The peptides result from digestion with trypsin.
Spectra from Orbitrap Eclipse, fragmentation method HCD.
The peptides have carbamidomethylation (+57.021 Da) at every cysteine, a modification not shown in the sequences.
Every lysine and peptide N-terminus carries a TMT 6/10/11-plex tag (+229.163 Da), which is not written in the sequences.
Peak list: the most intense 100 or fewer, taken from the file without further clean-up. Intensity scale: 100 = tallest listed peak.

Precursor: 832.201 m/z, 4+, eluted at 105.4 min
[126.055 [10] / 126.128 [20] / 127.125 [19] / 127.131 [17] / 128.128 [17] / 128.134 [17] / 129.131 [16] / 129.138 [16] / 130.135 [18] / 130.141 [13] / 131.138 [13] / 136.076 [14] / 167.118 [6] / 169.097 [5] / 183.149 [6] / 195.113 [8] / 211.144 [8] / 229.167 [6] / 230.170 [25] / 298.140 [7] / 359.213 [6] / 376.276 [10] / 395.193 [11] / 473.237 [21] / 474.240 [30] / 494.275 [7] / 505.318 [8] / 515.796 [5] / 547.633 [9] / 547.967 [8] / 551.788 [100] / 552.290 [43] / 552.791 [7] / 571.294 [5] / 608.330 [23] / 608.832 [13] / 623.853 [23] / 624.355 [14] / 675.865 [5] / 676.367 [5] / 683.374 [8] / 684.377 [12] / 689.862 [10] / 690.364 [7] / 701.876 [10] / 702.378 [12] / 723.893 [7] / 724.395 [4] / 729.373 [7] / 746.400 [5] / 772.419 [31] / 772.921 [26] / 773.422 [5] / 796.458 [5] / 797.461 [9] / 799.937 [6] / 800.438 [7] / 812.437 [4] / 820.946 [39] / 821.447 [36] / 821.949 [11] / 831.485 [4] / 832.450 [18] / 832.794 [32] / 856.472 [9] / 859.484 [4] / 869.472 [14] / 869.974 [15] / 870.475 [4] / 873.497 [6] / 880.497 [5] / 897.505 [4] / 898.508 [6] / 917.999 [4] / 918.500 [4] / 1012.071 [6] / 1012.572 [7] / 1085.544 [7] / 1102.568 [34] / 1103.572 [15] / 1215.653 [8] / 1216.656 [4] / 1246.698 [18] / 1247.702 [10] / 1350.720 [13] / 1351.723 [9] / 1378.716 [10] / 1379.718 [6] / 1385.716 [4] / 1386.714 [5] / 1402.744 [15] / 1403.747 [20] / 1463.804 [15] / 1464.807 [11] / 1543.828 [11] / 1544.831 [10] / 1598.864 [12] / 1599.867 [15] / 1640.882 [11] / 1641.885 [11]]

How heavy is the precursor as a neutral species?
The value is 3324.775 Da, the product of (m/z − 1.00728) and 4.

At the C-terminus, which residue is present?
K (lysine).

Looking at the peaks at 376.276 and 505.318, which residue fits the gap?
That is a gap of 129.042, so it matches glutamate (E) (residue mass 129.043).

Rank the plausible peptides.
RDSSALQDLYIPPPPAEPYIPRDEK
Estimated confidence: 99%
Also possible: none found

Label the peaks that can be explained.
126.128: reporter, 127.125: reporter, 127.131: reporter, 128.128: reporter, 128.134: reporter, 129.131: reporter, 129.138: reporter, 130.135: reporter, 130.141: reporter, 131.138: reporter, 136.076: immonium Y, 167.118: PP-CO internal, 169.097: PA internal, 183.149: IP-CO internal, 195.113: PP internal, 211.144: IP internal, 230.170: tag ion, 298.140: PAE internal, 376.276: y1, 395.193: PPAE internal, 494.275: b7++, 505.318: y2, 547.633: y12+++, 547.967: y12+++ M+1, 551.788: b8++, 552.290: b8++ M+1, 552.791: b8++ M+2, 608.330: b9++, 608.832: b9++ M+1, 623.853: y8++, 624.355: y8++ M+1, 689.862: b10++, 690.364: b10++ M+1, 723.893: y10++, 724.395: y10++ M+1, 729.373: b5-NH3, 746.400: b5, 772.419: y11++, 772.921: y11++ M+1, 773.422: y11++ M+2, 812.437: y12-NH3++, 820.946: y12++, 821.447: y12++ M+1, 821.949: y12++ M+2, 831.485: a6, 856.472: y5-NH3, 859.484: b6, 869.472: y13++, 869.974: y13++ M+1, 870.475: y13++ M+2, 873.497: y5, 917.999: y14++, 918.500: y14++ M+1, 1085.544: b8-NH3, 1102.568: b8, 1103.572: b8 M+1, 1215.653: b9, 1216.656: b9 M+1, 1246.698: y8, 1247.702: y8 M+1, 1350.720: a10, 1351.723: a10 M+1, 1378.716: b10, 1379.718: b10 M+1, 1543.828: y11, 1544.831: y11 M+1, 1640.882: y12, 1641.885: y12 M+1
Looks chimeric with: EDPLLTPVPASENPFREK, charge 3, m/z 833.13; its peaks: 474.240: b2, 571.294: b3, 684.377: b4, 797.461: b5, 898.508: b6, 1403.747: y10, 1599.867: y12